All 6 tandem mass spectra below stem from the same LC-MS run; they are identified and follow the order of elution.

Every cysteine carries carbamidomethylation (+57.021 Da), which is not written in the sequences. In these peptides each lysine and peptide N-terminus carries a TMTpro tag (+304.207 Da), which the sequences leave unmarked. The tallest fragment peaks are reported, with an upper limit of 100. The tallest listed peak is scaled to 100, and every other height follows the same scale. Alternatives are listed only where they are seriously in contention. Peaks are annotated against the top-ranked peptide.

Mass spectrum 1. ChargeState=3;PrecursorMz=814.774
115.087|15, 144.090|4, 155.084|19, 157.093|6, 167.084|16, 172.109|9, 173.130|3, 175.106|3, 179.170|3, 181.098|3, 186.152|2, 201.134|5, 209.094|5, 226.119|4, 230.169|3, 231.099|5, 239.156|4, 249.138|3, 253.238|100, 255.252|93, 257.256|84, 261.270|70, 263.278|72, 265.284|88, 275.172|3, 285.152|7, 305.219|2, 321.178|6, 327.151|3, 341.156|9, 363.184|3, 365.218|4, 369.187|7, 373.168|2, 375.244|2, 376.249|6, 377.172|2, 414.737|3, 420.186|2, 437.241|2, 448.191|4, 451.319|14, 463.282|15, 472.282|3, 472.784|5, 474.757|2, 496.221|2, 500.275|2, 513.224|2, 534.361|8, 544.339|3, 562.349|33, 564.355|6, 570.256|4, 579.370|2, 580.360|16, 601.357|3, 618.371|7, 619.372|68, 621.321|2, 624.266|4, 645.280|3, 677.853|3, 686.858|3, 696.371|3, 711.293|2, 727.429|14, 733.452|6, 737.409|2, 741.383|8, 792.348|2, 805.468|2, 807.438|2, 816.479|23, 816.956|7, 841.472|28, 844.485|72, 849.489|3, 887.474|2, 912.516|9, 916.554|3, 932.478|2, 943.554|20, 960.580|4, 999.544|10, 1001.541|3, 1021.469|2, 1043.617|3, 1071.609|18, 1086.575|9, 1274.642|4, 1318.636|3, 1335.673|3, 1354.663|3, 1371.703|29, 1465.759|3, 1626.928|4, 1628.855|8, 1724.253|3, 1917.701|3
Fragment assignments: b6 (844.49), b4 (619.37), b3 (562.35), y10 (1371.70), y4 (841.47), b7 (943.55), b8 (1071.61), y2 (580.36), b2 (463.28), y3 (727.43), y1 (451.32), y6 (999.54), y7 (1086.58), y5 (912.52), y11-18^2 (741.38), a3 (534.36), b1 (376.25), y9 (1274.64), b3-18 (544.34), y10-17 (1354.66), b4-18 (601.36), a8 (1043.62), y6^2 (500.28), internal-SANF (420.19), internal-PSTS (373.17), y15-17^2 (932.48)
Proposed peptide: ASVGPQVQPSTSSANFEK
Posterior probability: 99%

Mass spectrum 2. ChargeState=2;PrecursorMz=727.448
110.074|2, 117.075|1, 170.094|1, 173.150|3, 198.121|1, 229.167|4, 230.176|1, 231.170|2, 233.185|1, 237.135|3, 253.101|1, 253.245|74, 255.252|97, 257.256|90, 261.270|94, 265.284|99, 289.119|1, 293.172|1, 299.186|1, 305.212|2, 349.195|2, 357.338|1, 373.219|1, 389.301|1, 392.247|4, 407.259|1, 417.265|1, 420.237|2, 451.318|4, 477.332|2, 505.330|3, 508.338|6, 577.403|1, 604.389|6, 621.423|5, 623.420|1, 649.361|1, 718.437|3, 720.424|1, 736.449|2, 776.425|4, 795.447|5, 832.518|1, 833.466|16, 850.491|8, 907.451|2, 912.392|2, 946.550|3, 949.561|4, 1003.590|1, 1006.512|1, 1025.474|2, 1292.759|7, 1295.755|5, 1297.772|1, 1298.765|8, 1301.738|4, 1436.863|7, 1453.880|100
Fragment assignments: precursor (1453.88), b5 (833.47), y5 (850.49), y2 (508.34), y3 (621.42), y1 (451.32), b1 (392.25), y6 (949.56), b2 (505.33), b6 (946.55), b4 (718.44), y4 (736.45), a2 (477.33), intact tag (305.21)
Proposed peptide: SLVNDIGK
Posterior probability: 90%

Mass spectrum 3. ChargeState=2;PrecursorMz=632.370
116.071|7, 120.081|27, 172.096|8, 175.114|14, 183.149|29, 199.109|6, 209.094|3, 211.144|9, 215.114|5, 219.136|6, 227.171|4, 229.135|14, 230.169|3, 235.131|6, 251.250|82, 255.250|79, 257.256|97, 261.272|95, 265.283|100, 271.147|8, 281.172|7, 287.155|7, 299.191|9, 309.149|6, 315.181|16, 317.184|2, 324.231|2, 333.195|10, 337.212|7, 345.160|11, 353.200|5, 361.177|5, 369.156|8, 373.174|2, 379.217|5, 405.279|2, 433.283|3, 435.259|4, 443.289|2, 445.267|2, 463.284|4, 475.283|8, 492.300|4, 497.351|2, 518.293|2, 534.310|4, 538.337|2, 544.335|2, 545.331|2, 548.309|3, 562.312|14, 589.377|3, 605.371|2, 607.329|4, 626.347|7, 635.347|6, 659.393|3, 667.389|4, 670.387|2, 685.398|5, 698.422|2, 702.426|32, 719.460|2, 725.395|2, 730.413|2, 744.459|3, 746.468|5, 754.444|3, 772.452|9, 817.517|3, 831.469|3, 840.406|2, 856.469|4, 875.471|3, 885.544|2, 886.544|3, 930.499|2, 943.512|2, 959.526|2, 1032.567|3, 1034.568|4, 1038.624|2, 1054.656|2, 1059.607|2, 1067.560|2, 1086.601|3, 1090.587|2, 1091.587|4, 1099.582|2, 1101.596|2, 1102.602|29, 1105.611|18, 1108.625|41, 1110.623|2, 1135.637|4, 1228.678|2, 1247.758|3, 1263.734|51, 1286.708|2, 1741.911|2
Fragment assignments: precursor (1263.73), y6 (702.43), F immonium (120.08), b2 (562.31), b4 (772.45), y2-17 (215.11), y6-17 (685.40), y4 (492.30), a2 (534.31), y7 (831.47), a4 (744.46), b4-18 (754.44), y5 (605.37), b5 (885.54), a1 (405.28)
Proposed peptide: QEPLLFGR
Posterior probability: 90%

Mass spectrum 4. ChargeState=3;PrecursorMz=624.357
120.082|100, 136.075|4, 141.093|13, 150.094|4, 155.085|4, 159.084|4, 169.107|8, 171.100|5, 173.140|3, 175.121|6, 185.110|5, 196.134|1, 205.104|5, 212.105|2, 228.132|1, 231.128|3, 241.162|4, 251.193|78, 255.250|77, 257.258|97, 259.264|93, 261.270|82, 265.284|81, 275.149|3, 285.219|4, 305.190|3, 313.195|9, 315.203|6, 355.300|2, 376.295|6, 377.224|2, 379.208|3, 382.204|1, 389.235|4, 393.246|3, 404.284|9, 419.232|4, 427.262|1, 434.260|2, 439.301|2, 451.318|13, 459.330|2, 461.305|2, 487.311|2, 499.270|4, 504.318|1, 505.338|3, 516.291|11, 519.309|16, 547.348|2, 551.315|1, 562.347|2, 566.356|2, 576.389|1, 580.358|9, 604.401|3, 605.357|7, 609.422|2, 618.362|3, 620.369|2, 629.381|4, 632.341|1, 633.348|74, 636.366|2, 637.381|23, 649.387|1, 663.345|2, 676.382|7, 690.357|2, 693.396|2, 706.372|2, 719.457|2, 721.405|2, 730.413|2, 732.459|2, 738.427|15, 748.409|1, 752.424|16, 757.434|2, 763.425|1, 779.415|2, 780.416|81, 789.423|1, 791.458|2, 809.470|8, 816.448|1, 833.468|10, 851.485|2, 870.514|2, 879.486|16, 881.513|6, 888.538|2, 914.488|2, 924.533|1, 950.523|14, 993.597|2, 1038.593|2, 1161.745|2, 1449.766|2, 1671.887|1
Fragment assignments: F immonium (120.08), y4 (516.29), b5 (833.47), b1 (404.28), y1 (175.12), a1 (376.30), y3 (419.23), y4-17 (499.27), y5 (629.38), b3 (604.40), b2 (505.34), precursor-18^3 (618.36), y13-18 (1449.77), b2-18 (487.31), y6 (757.43), y7 (870.51), y9 (1038.59), y8-17 (924.53), b5-17 (816.45)
Proposed peptide: VTVNDPALQIPPFR
Posterior probability: 99%

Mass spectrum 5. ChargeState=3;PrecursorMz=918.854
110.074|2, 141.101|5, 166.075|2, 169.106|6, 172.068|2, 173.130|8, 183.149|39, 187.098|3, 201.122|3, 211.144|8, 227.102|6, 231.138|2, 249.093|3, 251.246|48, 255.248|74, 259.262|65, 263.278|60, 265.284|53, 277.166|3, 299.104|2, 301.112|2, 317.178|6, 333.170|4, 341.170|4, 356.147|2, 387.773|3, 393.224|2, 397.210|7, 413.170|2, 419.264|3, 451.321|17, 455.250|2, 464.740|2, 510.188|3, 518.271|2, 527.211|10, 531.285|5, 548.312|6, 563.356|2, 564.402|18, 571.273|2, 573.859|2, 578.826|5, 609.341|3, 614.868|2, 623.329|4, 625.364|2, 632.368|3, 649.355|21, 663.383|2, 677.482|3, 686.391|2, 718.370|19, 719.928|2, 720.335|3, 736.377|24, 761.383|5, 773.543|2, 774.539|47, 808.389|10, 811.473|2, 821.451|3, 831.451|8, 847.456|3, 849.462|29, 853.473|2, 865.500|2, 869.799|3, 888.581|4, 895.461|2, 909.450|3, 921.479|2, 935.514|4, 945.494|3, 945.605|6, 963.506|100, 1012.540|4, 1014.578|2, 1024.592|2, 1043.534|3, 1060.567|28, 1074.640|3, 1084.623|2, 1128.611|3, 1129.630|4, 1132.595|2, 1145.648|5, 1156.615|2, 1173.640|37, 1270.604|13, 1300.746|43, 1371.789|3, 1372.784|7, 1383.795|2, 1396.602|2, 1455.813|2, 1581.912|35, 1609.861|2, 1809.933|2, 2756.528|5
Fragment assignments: b6 (963.51), y4 (774.54), y9 (1300.75), internal-PL-28 (183.15), b8 (1173.64), y12 (1581.91), b5 (849.46), b7 (1060.57), b4 (736.38), b3 (649.36), b4-18 (718.37), y2 (564.40), y1 (451.32), internal-PEEGN (527.21), b5-18 (831.45), internal-SL-28 (173.13), internal-PL (211.14), y6 (945.61), internal-PE (227.10), a8 (1145.65), y5 (888.58), a6 (935.51), internal-SL (201.12), y7 (1074.64), y10 (1371.79), b6-18 (945.49), b7-17 (1043.53), y3 (677.48), y4^2 (387.77), internal-PEE (356.15), y10^2 (686.39), b10 (1383.80), internal-EGN (301.11), b8-17 (1156.62), b14 (1809.93)
Proposed peptide: NETSLNPLPLAPEEGNPLLK
Posterior probability: 99%

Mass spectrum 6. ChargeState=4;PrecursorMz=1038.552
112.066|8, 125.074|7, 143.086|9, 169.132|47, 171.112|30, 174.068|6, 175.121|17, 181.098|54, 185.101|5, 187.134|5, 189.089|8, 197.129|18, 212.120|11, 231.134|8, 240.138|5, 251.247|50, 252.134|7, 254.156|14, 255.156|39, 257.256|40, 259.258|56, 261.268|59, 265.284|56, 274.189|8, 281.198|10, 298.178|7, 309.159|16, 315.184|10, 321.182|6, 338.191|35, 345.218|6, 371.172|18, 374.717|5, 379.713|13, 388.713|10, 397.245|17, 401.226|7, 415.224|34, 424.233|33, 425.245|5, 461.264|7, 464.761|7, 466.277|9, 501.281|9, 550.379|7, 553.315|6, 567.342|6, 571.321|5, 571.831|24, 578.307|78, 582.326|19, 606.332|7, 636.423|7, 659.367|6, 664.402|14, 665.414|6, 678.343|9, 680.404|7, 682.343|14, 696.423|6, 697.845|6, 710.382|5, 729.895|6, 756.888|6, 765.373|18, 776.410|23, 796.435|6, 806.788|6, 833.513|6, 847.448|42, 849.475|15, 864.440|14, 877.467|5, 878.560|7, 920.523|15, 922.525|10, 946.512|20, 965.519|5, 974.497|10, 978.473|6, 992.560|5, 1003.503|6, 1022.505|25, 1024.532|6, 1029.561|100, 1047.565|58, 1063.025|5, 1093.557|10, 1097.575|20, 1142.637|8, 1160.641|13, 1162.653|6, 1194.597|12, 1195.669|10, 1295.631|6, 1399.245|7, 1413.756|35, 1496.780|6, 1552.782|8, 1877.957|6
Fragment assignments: b8-18 (1029.56), b3 (578.31), b8 (1047.57), b6 (847.45), y10 (1022.51), b5 (776.41), b7 (946.51), internal-PTVVNA (582.33), y7 (765.37), internal-PTVV (397.25), y1 (175.12), y8 (864.44), b9 (1160.64), y12 (1194.60), y11 (1093.56), y6 (678.34), y2 (274.19), b9-18 (1142.64), internal-PTV (298.18), y13 (1295.63), y22-18^2 (1063.03)
Proposed peptide: DSAPTAVTIPVAPTVVNAAASTTTLTTTTAGTVSSTSEVR
Posterior probability: 90%

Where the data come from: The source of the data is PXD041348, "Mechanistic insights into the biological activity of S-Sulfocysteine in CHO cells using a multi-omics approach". Taxonomy: Cricetulus griseus. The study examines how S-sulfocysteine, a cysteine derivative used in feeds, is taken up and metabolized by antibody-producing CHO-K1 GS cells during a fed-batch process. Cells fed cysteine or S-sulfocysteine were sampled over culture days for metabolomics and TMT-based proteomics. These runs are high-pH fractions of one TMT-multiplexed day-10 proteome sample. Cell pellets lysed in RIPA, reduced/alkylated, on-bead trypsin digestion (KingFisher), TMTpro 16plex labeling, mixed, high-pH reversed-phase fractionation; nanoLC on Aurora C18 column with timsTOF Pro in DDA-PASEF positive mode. Proteins were proteolysed with trypsin. Tandem mass spectra were obtained on timsTOF Pro.